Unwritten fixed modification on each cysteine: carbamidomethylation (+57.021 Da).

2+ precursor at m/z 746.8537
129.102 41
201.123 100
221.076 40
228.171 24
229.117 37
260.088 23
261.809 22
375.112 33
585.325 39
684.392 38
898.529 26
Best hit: EVVKEVITSDDGSD
Probability: 90%
Mods: none
Elemental formula: C61H101N15O28
Calculated monoisotopic mass: 1491.6940 Da
Error: -0.8 ppm
Intensity explained: 85%
Precursor neutral mass: 1491.693 Da
Cleavage: one end was not made by the enzyme
Stretches of unproven order: E1-V2, V3-E5, I7-T8, S9-G12, S13-D14
Assigned peaks: 201.123 a2+, 221.076 y2+, 228.171 int VK, 229.117 b2+, 260.088 y3-H2O+, 375.112 y4-H2O+, 585.325 b5+, 684.392 b6+, 898.529 b8+

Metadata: The peptides result from digestion with trypsin. For these measurements the instrument was Q Exactive Plus.